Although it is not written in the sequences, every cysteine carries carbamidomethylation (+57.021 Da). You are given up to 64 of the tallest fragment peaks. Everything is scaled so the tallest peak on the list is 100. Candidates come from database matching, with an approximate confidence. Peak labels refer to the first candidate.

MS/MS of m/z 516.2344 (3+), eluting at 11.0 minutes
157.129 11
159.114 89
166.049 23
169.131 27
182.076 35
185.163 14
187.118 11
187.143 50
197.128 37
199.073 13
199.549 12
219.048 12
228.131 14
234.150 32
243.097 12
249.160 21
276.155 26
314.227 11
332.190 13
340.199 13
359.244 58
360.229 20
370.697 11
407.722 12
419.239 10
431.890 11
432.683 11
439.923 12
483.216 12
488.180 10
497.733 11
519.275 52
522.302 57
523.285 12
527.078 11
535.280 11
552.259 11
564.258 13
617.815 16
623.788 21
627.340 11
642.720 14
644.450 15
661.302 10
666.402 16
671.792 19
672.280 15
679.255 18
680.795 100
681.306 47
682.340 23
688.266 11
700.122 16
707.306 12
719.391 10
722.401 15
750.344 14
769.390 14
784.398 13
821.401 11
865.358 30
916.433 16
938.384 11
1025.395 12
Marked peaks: y3 359.244, y4 522.302, y5 682.340, y10++ 680.795, b6 750.344, b7 865.358, b8 1025.395, y10-H2O++ 671.792, y10-NH3++ 672.280, a2 159.114
Leading candidate: SVDRYEDCYLAR - highly likely, 90%
PTMs: only the fixed ones; Monoisotopic mass: 1545.6882 Da; Precursor error: -4.4 ppm; Share of listed intensity explained: 31%; Cleavages seen: 5 of 11; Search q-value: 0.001; Neutral mass: 1545.681 Da

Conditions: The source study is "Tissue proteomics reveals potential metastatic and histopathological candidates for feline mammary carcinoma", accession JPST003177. Digestion: trypsin.